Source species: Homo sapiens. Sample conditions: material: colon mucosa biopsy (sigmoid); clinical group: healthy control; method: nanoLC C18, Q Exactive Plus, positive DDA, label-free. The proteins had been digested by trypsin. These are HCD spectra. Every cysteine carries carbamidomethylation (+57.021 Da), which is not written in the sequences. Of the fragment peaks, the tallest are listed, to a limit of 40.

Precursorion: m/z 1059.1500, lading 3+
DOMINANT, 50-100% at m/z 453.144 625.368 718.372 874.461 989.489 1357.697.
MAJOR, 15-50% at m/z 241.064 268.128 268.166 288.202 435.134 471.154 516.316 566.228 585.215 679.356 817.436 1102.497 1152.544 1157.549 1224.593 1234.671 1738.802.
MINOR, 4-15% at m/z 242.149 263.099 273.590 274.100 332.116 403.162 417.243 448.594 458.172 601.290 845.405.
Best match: VIGESDIMQEFLSESDENYN[Deamidated]GVSDVELR [strong]
Modifications: deamidation on N20; Elemental formula: C134H207N33O54S; Calculated monoisotopic mass: 3174.4187 Da; Error: +3.0 ppm; Cleavages seen: 11 of 27; Protein match: Sorting nexin-27 (SNX27, Q96L92); Residues: 251-278; Taxon: Homo sapiens; Measured neutral mass: 3174.428 Da
Ions assigned: 989.489 y9; 718.372 y6; 874.461 y8; 516.316 y4; 1152.544 y10; 288.202 y2; 817.436 y7; 1102.497 b10; 417.243 y3; 601.290 b6; 845.405 b8; 274.100 int GES